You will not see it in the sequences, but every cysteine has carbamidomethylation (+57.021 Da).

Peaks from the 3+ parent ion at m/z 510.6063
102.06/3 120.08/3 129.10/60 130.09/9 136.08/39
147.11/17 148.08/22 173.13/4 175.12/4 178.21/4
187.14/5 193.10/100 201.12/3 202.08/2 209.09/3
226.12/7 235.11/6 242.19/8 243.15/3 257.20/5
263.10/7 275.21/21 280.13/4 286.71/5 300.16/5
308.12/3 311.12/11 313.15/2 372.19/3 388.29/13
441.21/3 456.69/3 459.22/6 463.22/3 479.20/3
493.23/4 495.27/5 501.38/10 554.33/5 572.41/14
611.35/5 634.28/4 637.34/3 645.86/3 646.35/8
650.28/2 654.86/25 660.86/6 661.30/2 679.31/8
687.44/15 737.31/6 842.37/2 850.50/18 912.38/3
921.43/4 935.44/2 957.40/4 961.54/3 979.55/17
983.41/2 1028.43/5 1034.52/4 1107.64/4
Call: [+42.0106]-LSNEEVEN[+0.9840]ALIKK [0.98]
Modified residues: acetylation on the N-terminus and deamidation on N8 | Calculated mass: 1528.7985 Da | Bond coverage: 6 of 12 | Observed mass: 1528.797 Da
Assigned peaks:
102.06/3[immonium E] 120.08/3[none] 129.10/60[y1-H2O] 130.09/9[y1-NH3] 136.08/39[none]
147.11/17[y1] 148.08/22[none] 173.13/4[none] 175.12/4[none] 178.21/4[none]
187.14/5[none] 193.10/100[none] 201.12/3[none] 202.08/2[none] 209.09/3[none]
226.12/7[none] 235.11/6[none] 242.19/8[none] 243.15/3[none] 257.20/5[y2-H2O]
263.10/7[none] 275.21/21[y2] 280.13/4[none] 286.71/5[y5²⁺] 300.16/5[none]
308.12/3[none] 311.12/11[none] 313.15/2[none] 372.19/3[none] 388.29/13[y3]
441.21/3[none] 456.69/3[none] 459.22/6[none] 463.22/3[none] 479.20/3[none]
493.23/4[none] 495.27/5[none] 501.38/10[y4] 554.33/5[none] 572.41/14[y5]
611.35/5[none] 634.28/4[none] 637.34/3[none] 645.86/3[none] 646.35/8[none]
650.28/2[none] 654.86/25[none] 660.86/6[none] 661.30/2[none] 679.31/8[none]
687.44/15[y6] 737.31/6[none] 842.37/2[none] 850.50/18[none] 912.38/3[none]
921.43/4[none] 935.44/2[none] 957.40/4[none] 961.54/3[none] 979.55/17[none]
983.41/2[none] 1028.43/5[none] 1034.52/4[none] 1107.64/4[none]

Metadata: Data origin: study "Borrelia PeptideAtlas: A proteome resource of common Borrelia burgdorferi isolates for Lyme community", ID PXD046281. The specimen is from Borreliella burgdorferi. Recorded for this sample: run type: fraction series; strain: B31-5A4; extract: total proteome, high pH reversed-phase fractionation; fraction: fraction 4.